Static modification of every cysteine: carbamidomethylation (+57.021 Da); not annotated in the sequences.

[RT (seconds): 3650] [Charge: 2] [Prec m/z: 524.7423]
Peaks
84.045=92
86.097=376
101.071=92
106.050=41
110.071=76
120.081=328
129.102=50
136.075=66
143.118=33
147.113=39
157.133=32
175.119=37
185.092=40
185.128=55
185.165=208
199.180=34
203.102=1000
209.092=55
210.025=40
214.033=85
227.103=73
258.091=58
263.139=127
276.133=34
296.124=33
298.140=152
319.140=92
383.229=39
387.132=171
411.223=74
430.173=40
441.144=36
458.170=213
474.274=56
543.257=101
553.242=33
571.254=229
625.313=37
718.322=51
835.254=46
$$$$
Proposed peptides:
* CPEALFQPS, 80%
* CPEAIFQPS, 20%
Measured neutral mass: 1047.470 Da
Peak assignments, assuming the first: 106.050 y1 | 203.102 y2 | 258.091 b2 | 387.132 b3 | 458.170 b4 | 571.254 b5 | 718.322 b6 | 185.092 y2-18 | 553.242 b5-18 | 430.173 a4 | 543.257 a5 | 157.133 int AL-28 | 185.128 int AL | 209.092 int PE-18 | 227.103 int PE | 276.133 int FQ | 298.140 int PEA | 411.223 int PEAL | 84.045 E-18 immonium | 86.097 L/I immonium | 101.071 Q immonium | 120.081 F immonium

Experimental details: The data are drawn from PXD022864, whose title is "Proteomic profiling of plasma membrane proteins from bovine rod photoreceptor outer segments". Organisms in this study: Bos taurus and Mus musculus. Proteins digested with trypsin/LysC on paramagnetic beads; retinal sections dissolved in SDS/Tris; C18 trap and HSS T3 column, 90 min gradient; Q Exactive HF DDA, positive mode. The sample: material: retina serial section; section number: 4. The digestion used trypsin. Acquisition details: instrument Q Exactive HF, fragmentation HCD.